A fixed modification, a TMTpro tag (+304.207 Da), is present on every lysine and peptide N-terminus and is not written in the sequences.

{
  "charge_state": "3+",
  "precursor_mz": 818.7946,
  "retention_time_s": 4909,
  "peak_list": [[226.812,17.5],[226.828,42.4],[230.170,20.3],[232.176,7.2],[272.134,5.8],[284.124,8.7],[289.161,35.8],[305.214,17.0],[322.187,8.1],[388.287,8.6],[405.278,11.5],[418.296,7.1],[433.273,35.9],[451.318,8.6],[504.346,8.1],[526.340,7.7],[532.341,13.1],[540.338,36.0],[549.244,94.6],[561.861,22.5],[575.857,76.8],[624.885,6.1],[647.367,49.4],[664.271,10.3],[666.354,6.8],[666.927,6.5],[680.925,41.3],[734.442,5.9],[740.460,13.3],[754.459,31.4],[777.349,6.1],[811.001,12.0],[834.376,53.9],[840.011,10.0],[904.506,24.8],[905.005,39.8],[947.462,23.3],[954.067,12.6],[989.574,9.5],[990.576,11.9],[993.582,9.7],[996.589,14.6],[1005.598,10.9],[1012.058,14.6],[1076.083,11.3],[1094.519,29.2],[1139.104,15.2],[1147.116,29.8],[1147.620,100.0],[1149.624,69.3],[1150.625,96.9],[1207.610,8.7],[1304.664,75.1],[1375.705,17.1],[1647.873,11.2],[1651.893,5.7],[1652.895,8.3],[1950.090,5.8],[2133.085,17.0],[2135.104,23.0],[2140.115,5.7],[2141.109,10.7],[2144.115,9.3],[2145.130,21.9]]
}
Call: QVDKAPLFIGIDMEGGR
Confidence: 99%
Close rivals: none found
Mods: only the fixed ones; Elemental formula: C97[13C]14H182N24[15N]4O31S; Error: +0.9 ppm; Explained intensity: 51%; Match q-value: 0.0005; Protein: beta-N-acetylhexosaminidase (bglX2, Q6MRE1); Protein's organism: Bdellovibrio bacteriovorus
Fragment matches:
y5	549.24
b5++	575.86
y12	1304.66
y8	834.38
b3	647.37
b7++	680.93
y14++ iso1	905.01
b4++	540.34
b1	433.27
y3	289.16
b8++	754.46
y10	1094.52
y14++	904.51
y9	947.46
y13	1375.71
intact tag	305.21
b2	532.34
b9++	811.00
a1	405.28
y6	664.27
y11	1207.61
a2	504.35
y7	777.35
y3-NH3	272.13

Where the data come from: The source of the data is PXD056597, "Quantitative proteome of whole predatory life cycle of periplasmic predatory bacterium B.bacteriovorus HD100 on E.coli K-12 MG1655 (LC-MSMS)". The analysed material came from Bdellovibrio bacteriovorus HD100. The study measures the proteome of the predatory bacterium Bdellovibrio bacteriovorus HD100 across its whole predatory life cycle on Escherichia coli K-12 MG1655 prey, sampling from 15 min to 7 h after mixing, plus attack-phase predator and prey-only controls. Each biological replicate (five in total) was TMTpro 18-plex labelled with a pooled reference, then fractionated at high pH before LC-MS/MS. Sample conditions: strain: HD100 and K-12 MG1655; material: cell pellet; genotype: wild type; medium: Ca/HEPES buffer. Digestion protease: trypsin. Spectrometer: Orbitrap Fusion Lumos.